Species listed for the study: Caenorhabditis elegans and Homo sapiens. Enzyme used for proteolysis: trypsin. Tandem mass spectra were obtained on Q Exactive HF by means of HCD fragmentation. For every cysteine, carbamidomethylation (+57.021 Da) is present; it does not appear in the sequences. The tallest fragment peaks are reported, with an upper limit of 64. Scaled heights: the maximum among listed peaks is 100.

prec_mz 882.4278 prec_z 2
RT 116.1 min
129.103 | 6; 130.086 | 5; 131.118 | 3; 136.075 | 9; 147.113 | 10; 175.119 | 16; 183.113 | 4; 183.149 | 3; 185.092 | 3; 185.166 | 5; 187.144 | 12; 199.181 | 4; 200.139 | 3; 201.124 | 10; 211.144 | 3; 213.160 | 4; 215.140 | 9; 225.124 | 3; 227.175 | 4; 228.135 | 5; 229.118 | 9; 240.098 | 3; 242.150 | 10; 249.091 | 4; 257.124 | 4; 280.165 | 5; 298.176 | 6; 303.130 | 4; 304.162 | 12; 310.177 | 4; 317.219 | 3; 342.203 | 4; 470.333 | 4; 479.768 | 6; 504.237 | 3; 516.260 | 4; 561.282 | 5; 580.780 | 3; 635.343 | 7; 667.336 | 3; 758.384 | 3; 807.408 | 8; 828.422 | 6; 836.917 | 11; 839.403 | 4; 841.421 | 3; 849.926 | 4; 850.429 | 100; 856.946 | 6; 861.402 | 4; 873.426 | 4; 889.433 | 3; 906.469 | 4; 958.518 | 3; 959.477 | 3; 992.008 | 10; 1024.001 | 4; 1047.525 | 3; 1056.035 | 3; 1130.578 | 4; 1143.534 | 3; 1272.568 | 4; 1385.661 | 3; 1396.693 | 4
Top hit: M[Oxidation]TLLEEELERAEER (fair)
Observed mass: 1762.841 Da
Peaks accounted for: 175.12 y1; 185.09 b2-CH4SO; 249.09 b2; 298.18 b3-CH4SO; 304.16 y2; 504.24 y4; 516.26 y8++; 580.78 y9++; 758.38 y12++; 850.43 precursor-CH4SO++; 873.43 precursor-H2O++; 1143.53 y9-NH3; 1272.57 y10-NH3; 1385.66 y11-NH3; 1396.69 b12-CH4SO